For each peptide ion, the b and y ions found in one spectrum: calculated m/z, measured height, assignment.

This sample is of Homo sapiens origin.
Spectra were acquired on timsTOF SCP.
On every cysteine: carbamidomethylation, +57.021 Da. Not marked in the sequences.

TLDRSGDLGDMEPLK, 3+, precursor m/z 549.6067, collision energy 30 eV
(260.20,356) y2|(357.25,949) y3|(373.18,674) b7^2|(395.19,893) y7^2|(458.23,137) b9^2|(486.27,556) b4|(486.29,780) y4|(617.33,518) y5|(630.32,518) b6|(659.33,524) y12^2|
(716.84,999) y13^2|(732.36,693) y6|(745.35,793) b7|(773.38,805) y14^2|(789.38,618) y7|(858.43,400) b8|(902.47,325) y8|(915.45,231) b9|(1030.48,368) b10

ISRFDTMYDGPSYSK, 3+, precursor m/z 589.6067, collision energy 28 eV
(397.21,733) y3|(484.24,733) y4|(507.74,884) b8^2|(581.29,72) y5|(619.32,999) b5|(638.31,467) y6|(720.37,604) b6|(753.34,625) y7|(851.41,582) b7

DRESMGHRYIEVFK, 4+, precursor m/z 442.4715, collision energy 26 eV
(272.14,450) b2|(294.18,909) y2|(393.25,829) y3|(401.18,595) b3|(407.17,355) b7^2|(485.22,589) b8^2|(488.21,999) b4|(522.29,390) y4|(546.30,519) y8^2|(566.75,445) b9^2|
(574.81,595) y9^2|(619.25,460) b5|(623.29,595) b10^2|(635.38,160) y5|(676.27,445) b6|(687.81,789) b11^2|(737.35,355) b12^2|(798.44,310) y6|(1148.62,420) y9

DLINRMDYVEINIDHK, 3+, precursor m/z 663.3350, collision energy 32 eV
(229.12,354) b2|(284.17,440) y2|(342.20,462) b3|(399.20,748) y3|(429.71,788) b7^2|(484.26,845) y8^2|(511.24,645) b8^2|(512.28,445) y4|(565.80,394) y9^2|(612.35,114) b5|
(623.31,999) y10^2|(625.30,657) b10^2|(626.33,445) y5|(739.41,325) y6|(743.39,400) b6|(823.90,548) y13^2|(858.41,617) b7|(868.45,377) y7|(880.44,777) y14^2|(1021.48,228) b8|
(1120.55,251) b9|(1249.59,137) b10

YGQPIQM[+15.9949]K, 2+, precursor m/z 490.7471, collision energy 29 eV
(294.15,532) y2|(349.15,576) b3|(422.21,715) y3|(535.29,474) y4|(559.29,999) b5|(632.34,635) y5|(817.42,955) y7

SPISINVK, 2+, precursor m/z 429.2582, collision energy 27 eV
(246.18,953) y2|(298.18,999) b3|(360.22,842) y3|(473.31,462) y4|(498.29,250) b5|(560.34,990) y5|(673.42,611) y6|(770.48,509) y7

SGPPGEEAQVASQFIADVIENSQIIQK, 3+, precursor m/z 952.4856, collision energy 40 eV
(388.26,909) y3|(654.27,837) b7|(716.43,621) y6|(725.31,99) b8|(853.37,999) b9|(959.52,441) y8|(1072.60,531) y9|(1569.75,450) b16

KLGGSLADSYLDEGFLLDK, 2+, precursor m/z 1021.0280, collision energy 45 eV
(242.19,999) b2|(262.14,226) y2|(375.22,709) y3|(443.26,967) b5|(488.31,774) y4|(627.38,644) b7|(692.40,473) y6|(742.41,548) b8

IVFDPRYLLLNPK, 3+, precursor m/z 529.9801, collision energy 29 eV
(244.17,674) y2|(475.26,874) b4|(557.34,999) y9^2|(688.39,682) y11^2|(697.46,674) y6|(737.92,391) y12^2|(891.47,999) b7

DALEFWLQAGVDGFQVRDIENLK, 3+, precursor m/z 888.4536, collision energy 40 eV
(260.20,865) y2|(300.16,679) b3|(374.24,539) y3|(429.20,481) b4|(493.79,539) y8^2|(503.28,342) y4|(576.27,636) b5|(616.37,267) y5|(659.86,764) y11^2|(762.35,449) b6|
(766.91,507) y13^2|(795.42,700) y14^2|(830.94,999) y15^2|(875.43,422) b7|(887.49,123) y7|(894.97,599) y16^2|(951.51,497) y17^2|(1044.55,272) y18^2|(1074.53,486) b9|(1118.08,609) y19^2|
(1182.60,102) y20^2

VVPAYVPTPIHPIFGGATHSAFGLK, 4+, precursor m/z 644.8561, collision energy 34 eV
(296.20,424) b3|(317.22,805) y3|(464.29,712) y4|(523.27,589) y11^2|(535.32,525) y5|(596.81,704) y12^2|(622.36,712) y6|(701.88,999) y14^2|(827.47,331) b8|(974.53,712) y19^2|
(988.52,424) y10|(1045.54,402) y11|(1305.69,417) y13|(1402.75,129) y14

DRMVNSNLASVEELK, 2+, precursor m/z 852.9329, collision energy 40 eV
(389.24,559) y3|(502.24,611) b4|(518.28,515) y4|(616.29,723) b5|(617.35,611) y5|(703.32,634) b6|(704.38,567) y6|(775.42,388) y7|(817.36,350) b7|(888.50,350) y8|
(930.45,999) b8|(1001.48,75) b9|(1089.58,350) y10|(1316.63,373) b12

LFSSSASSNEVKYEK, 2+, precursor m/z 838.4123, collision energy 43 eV
(348.19,886) b3|(439.22,650) y3|(567.31,792) y4|(593.29,999) b6|(666.38,537) y5|(795.42,537) y6|(909.47,396) y7|(996.50,556) y8|(1083.53,792) y9|(1109.51,85) b11|
(1241.60,179) y11

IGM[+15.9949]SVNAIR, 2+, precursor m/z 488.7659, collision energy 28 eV
(359.24,999) y3|(473.28,387) y4|(572.35,528) y5|(659.38,654) y6|(863.44,359) y8